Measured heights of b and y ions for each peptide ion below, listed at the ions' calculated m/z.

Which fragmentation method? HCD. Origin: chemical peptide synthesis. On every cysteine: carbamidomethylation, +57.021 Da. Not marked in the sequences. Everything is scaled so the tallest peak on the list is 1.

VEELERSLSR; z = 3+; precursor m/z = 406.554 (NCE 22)
559.79 [0.98] [y9++] 495.27 [1.00] [y8++] 430.75 [0.11] [y7++] 374.21 [0.03] [y6++]
358.16 [0.01] [b3+] 309.69 [0.02] [y5++] 229.12 [0.14] [b2+]

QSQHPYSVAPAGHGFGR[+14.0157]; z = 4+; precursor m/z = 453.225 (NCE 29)
1069.55 [0.02] [y11+] 883.45 [0.06] [y9+] 812.42 [0.23] [y8+] 715.36 [0.15] [y7+]
665.34 [0.06] [y13++] 644.33 [0.20] [y6+] 616.81 [0.06] [y12++] 587.30 [0.08] [y5+]
561.28 [0.03] [y16+++] 535.28 [0.12] [y11++] 491.76 [0.03] [y10++] 489.58 [0.03] [y14+++]
481.22 [0.03] [b4+] 450.25 [0.38] [y4+] 443.89 [0.14] [y13+++] 442.23 [0.40] [y9++]
406.71 [1.00] [y8++] 393.22 [0.05] [y3+] 358.19 [0.16] [y7++] 322.67 [0.14] [y6++]
294.16 [0.18] [y5++] 271.48 [0.15] [y8+++] 246.16 [0.02] [y2+] 216.10 [0.01] [b2+]
189.13 [0.02] [y1+]

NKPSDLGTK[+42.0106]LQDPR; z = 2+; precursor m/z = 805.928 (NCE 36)
1368.71 [0.14] [y12+] 1339.69 [0.02] [b12+] 1271.66 [0.04] [y11+] 1184.63 [0.02] [y10+]
1069.60 [0.05] [y9+] 956.52 [0.08] [y8+] 899.49 [0.03] [y7+] 798.45 [0.02] [y6+]
628.34 [0.02] [y5+] 272.17 [1.00] [y2+] 243.15 [0.03] [b2+] 175.12 [0.10] [y1+]

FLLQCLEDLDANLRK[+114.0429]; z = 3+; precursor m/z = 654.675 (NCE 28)
1460.72 [0.07] [y11+] 1300.69 [0.07] [y10+] 1247.60 [0.06] [b10+] 1187.60 [0.16] [y9+]
1132.57 [0.04] [b9+] 1058.56 [0.26] [y8+] 1019.49 [0.50] [b8+] 943.53 [0.17] [y7+]
907.98 [0.12] [y14++] 904.46 [0.12] [b7+] 851.44 [0.85] [y13++] 830.45 [1.00] [y6+]
794.89 [0.41] [y12++] 775.42 [0.19] [b6+] 730.86 [0.41] [y11++] 715.42 [0.59] [y5+]
662.33 [0.20] [b5+] 650.85 [0.08] [y10++] 644.38 [0.57] [y4+] 594.30 [0.06] [y9++]
530.34 [0.23] [y3+] 529.78 [0.06] [y8++] 502.30 [0.19] [b4+] 472.27 [0.11] [y7++]
417.26 [0.20] [y2+] 415.73 [0.11] [y6++] 374.24 [0.18] [b3+] 358.21 [0.14] [y5++]
322.70 [0.04] [y4++] 261.16 [0.97] [y1+]

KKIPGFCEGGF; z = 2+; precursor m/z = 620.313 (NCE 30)
1111.52 [0.03] [y10+] 1074.54 [0.08] [b10+] 1017.52 [0.06] [b9+] 983.43 [0.07] [y9+]
960.50 [0.07] [b8+] 870.35 [0.99] [y8+] 831.45 [0.04] [b7+] 773.29 [0.02] [y7+]
716.27 [0.02] [y6+] 671.42 [0.07] [b6+] 569.20 [0.10] [y5+] 537.77 [0.09] [b10++]
524.36 [0.02] [b5+] 509.26 [0.06] [b9++] 480.75 [0.06] [b8++] 467.33 [0.03] [b4+]
416.23 [0.02] [b7++] 409.17 [0.03] [y4+] 370.28 [1.00] [b3+] 280.13 [0.05] [y3+]
257.20 [0.21] [b2+] 223.11 [0.19] [y2+] 166.09 [0.37] [y1+]

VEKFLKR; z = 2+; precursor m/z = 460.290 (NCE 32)
820.50 [0.39] [y6+] 691.46 [0.96] [y5+] 563.37 [1.00] [y4+] 504.28 [0.08] [b4+]
416.30 [0.32] [y3+] 410.76 [0.21] [y6++] 346.23 [0.43] [y5++] 303.21 [0.13] [y2+]
229.12 [0.20] [b2+] 175.12 [0.65] [y1+]

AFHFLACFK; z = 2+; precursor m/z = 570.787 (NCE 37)
922.46 [0.17] [y7+] 847.39 [0.04] [b7+] 785.40 [0.98] [y6+] 687.36 [0.15] [b6+]
638.33 [0.74] [y5+] 616.32 [0.21] [b5+] 535.27 [0.04] [y8++] 525.25 [0.68] [y4+]
503.24 [0.24] [b4+] 461.73 [0.65] [y7++] 454.21 [0.70] [y3+] 356.17 [1.00] [b3+]
294.18 [0.65] [y2+] 219.11 [0.04] [b2+] 147.11 [0.43] [y1+]